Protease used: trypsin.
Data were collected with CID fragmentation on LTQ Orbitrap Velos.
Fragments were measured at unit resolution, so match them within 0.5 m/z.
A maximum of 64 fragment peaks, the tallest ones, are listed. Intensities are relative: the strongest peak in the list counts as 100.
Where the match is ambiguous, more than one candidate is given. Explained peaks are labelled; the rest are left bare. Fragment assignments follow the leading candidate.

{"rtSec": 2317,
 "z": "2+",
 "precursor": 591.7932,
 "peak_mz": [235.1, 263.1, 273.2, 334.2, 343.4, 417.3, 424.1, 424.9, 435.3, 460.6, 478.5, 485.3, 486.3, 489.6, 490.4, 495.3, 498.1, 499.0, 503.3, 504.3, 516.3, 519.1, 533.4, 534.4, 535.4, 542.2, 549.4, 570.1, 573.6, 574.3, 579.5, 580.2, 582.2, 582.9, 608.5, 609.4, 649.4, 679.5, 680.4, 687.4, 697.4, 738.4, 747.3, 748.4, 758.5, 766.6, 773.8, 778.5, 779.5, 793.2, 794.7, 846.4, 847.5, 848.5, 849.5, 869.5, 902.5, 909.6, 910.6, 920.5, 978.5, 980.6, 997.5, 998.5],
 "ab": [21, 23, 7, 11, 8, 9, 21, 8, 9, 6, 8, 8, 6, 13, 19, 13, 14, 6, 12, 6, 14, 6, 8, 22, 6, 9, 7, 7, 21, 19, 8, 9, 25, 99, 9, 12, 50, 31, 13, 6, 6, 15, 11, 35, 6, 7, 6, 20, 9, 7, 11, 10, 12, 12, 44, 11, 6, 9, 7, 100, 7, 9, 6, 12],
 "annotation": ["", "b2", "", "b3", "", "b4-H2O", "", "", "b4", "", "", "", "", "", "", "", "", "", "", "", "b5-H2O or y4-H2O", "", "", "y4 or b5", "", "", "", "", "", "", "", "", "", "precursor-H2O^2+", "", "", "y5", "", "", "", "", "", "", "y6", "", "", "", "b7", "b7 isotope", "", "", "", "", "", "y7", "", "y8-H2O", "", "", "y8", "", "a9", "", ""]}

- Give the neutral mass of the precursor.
  Taking the proton mass 1.00728 off the m/z and then multiplying by 2 gives 1181.572 Da.

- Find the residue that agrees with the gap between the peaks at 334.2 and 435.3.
  The gap is 101.1, which matches threonine (T), residue mass 101.0.

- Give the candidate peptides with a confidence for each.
  VYATVDEVMR
Confidence in the match: 99%